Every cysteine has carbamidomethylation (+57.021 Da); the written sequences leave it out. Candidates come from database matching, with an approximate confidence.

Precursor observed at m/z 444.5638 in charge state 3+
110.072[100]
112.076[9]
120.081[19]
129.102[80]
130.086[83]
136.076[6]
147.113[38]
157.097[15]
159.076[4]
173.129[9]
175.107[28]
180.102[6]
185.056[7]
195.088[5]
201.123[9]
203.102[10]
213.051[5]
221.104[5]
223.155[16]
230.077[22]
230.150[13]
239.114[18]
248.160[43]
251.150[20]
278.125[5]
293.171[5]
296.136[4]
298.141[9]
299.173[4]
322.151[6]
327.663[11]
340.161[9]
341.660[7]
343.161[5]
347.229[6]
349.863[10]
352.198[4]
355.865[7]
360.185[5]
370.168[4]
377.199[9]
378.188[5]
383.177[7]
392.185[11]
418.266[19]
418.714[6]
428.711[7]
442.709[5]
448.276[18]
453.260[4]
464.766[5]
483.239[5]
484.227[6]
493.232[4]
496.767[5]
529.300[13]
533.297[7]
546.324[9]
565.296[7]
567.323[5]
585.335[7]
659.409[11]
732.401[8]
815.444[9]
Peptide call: TTHLM(+15.99)FHTVTK
ID confidence: high
Could also be: n/a
Mods: oxidation on M5
Molecular formula: C59H94N16O17S
Calculated mass: 1330.6704 Da
Intensity explained: 71%
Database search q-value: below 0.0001
Protein match: AT-rich interactive domain-containing protein 2 (ARID2, Q68CP9)
Residues: 351-361
Order not fixed by the main ion series: L4-M5
Interpreted peaks:
* 110.072 = immonium H
* 130.086 = y1-NH3+
* 129.102 = y1-H2O+
* 248.160 = y2+
* 147.113 = y1+
* 175.107 = a2+
* 251.150 = HL internal
* 120.081 = immonium F
* 239.114 = TH internal
* 448.276 = y4+
* 223.155 = HL-CO internal
* 230.150 = y2-H2O+
* 203.102 = b2+
* 377.199 = y9+++
* 340.161 = b3+
* 815.444 = y7-CH4SO+
* 173.129 = TV-CO internal
* 201.123 = TV internal
* 732.401 = y6+
* 533.297 = y9-CH4SO++
* 585.335 = y5+
* 565.296 = y9++
* 347.229 = y3+
* 484.227 = b8-H2O++
* 322.151 = b3-H2O+
* 221.104 = TH-H2O internal
* 293.171 = y5++
* 464.766 = y8-CH4SO++
* 567.323 = y5-H2O+
* 496.767 = y8++
* 442.709 = b7++
* 493.232 = b8++
* 352.198 = THL internal

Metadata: Taxon: Homo sapiens. Sample details: strain: VCaP; material: prostate cancer cell line. Digestion was done with trypsin. Instrument: Q Exactive Plus, HCD.